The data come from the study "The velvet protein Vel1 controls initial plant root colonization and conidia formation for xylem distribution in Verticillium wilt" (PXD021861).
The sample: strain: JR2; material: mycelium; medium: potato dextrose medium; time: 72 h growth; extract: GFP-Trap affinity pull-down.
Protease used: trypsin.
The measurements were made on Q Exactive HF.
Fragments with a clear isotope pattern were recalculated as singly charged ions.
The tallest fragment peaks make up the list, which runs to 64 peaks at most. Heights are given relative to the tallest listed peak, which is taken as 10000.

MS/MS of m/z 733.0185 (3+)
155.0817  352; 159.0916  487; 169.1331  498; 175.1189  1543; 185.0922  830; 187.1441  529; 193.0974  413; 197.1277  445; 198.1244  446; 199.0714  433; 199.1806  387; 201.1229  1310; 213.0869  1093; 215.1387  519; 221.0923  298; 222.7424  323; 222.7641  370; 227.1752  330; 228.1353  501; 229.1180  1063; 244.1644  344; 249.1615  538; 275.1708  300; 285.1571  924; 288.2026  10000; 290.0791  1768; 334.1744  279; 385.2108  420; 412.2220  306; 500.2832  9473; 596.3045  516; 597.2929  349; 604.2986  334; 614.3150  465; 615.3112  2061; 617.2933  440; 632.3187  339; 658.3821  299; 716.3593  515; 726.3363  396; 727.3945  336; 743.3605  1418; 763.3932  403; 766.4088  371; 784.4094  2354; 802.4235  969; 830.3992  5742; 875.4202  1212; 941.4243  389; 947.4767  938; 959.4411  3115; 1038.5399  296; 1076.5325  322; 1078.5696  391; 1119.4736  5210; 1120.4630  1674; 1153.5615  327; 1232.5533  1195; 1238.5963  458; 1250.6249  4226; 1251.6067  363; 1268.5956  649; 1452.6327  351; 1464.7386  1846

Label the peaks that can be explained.
m/z 175.1189: y1
m/z 187.1441: int. LT-CO
m/z 193.0974: int. GY-CO
m/z 197.1277: int. LT-H2O
m/z 201.1229: int. SL
m/z 213.0869: b2-NH3
m/z 215.1387: int. LT
m/z 221.0923: int. GY
m/z 229.1180: int. DL
m/z 288.2026: y2
m/z 290.0791: int. C[Carbamidomethyl]E
m/z 334.1744: int. IGY
m/z 412.2220: b4-H2O
m/z 500.2832: y4
m/z 597.2929: y5-H2O
m/z 614.3150: b6-H2O
m/z 615.3112: y5
m/z 632.3187: b6
m/z 726.3363: y6-NH3
m/z 727.3945: b7-H2O
m/z 743.3605: y6
m/z 784.4094: b8-H2O
m/z 802.4235: b8
m/z 830.3992: y7
m/z 875.4202: y15-H2O(2+)
m/z 941.4243: y8-H2O
m/z 947.4767: b9-H2O
m/z 959.4411: y8
m/z 1078.5696: b10
m/z 1119.4736: y9
m/z 1232.5533: y10
m/z 1238.5963: b11
m/z 1452.6327: y12

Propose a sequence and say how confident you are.
#1 QTSLTTIGYIC[Carbamidomethyl]ESQDPDLR (confidence 0.99)

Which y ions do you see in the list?
y1, y2, y4, y5, y6, y7, y8, y9, y10 and y12.

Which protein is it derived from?
Importin-95 (BJF96_g6813, A0A444RTG5), residues 151 to 169.

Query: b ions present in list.
b6, b8, b10 and b11.

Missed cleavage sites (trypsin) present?
It has none.